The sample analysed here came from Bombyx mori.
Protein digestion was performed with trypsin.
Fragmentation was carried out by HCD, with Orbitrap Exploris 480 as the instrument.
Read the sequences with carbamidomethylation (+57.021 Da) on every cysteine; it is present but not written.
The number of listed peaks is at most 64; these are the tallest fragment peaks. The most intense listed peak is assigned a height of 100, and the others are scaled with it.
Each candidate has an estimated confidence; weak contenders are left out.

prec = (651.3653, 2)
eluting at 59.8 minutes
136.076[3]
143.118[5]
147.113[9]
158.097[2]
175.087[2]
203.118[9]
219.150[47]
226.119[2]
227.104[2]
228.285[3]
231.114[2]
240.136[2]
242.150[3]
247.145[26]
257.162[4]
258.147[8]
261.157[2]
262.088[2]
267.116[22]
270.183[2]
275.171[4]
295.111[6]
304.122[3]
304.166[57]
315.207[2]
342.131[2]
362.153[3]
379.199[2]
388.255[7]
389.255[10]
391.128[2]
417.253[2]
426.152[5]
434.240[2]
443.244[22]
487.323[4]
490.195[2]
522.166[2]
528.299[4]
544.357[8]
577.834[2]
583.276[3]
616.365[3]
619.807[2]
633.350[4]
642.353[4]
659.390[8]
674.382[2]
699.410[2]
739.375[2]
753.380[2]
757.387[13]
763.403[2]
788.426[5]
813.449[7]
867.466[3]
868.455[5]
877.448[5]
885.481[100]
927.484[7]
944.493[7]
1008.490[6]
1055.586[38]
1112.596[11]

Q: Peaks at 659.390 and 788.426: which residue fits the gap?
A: The spacing comes out at 129.036. That corresponds to glutamate (E), residue mass 129.043.

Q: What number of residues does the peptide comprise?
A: Number of residues: 11.

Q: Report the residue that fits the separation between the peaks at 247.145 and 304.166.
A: The residue mass of glycine (G) is 57.021, which matches the gap of 57.021.

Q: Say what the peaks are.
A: y1 at 147.113, y4 at 544.357, y5 at 659.390, y6 at 788.426, y7 at 885.481, y7^2+ at 443.244, y9 at 1055.586, y9^2+ at 528.299, y10^2+ at 577.834, b2 at 247.145, b3 at 304.166, b4 at 417.253, y7-H2O at 867.466, y7-NH3 at 868.455, y7-H2O^2+ at 434.240, a2 at 219.150, a4 at 389.255, PE internal at 227.104, QI internal at 242.150, VGL internal at 270.183, PED internal at 342.131, PEDQI internal at 583.276, PEDQIR internal at 739.375

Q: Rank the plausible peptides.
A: FVGLPEDQIRK
Certainty: near certain
Probably co-isolated: M(+15.99)FMNM(+15.99)EVLQK, 2+, precursor 651.80. Ions: y2 at 275.171, b2 at 295.111, y3 at 388.255, b3 at 426.152, y4 at 487.323, y5 at 616.365, y6 at 763.403, y7 at 877.448, y8 at 1008.490